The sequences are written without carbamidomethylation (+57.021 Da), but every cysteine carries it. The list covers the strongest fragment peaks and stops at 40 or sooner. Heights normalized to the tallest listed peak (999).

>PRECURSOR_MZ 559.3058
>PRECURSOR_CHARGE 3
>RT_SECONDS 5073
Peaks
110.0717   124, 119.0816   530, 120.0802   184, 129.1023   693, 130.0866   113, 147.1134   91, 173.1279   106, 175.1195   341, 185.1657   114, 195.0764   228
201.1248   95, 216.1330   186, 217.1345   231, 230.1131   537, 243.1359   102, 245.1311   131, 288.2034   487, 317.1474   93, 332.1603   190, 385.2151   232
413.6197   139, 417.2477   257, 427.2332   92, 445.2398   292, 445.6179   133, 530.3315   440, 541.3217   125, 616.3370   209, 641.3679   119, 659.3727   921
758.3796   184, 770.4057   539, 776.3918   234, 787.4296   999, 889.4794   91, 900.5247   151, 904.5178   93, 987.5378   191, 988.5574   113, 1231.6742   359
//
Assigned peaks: 120.0802 = immonium F, 173.1279 = internal-SI-CO, 175.1195 = y1, 201.1248 = internal-SI, 216.1330 = internal-SK, 217.1345 = internal-PF-CO, 230.1131 = b2, 243.1359 = internal-EL, 245.1311 = internal-PF, 288.2034 = y2, 317.1474 = b3, 332.1603 = internal-PFS, 385.2151 = y6-H2O++, 417.2477 = y3, 427.2332 = b4-H2O, 445.2398 = b4, 530.3315 = y4, 616.3370 = y10++, 641.3679 = y5-H2O, 659.3727 = y5, 758.3796 = b7-H2O, 770.4057 = y6-NH3, 776.3918 = b7, 787.4296 = y6, 889.4794 = b8, 900.5247 = y7, 987.5378 = y8, 1231.6742 = y10
Best hit: TQSKPFSIQELELR
Chance of being right: 99%
Competing matches: none close
Mods: none; Bond coverage: 11 of 13; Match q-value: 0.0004; Protein: Nuclear receptor corepressor 2 (Ncor2, Q9WU42); Position in protein: 1980-1993; Measured neutral mass: 1674.896 Da

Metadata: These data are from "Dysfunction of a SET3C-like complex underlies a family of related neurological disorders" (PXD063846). The sample was taken from Mus musculus. Recorded for this sample: strain: Flp-In T-REx 293; material: cells; genotype: TBLR1 knockout; treatment: bait: wild-type TBLR1-mCherry. Proteins were proteolysed with trypsin. Dissociation method: HCD.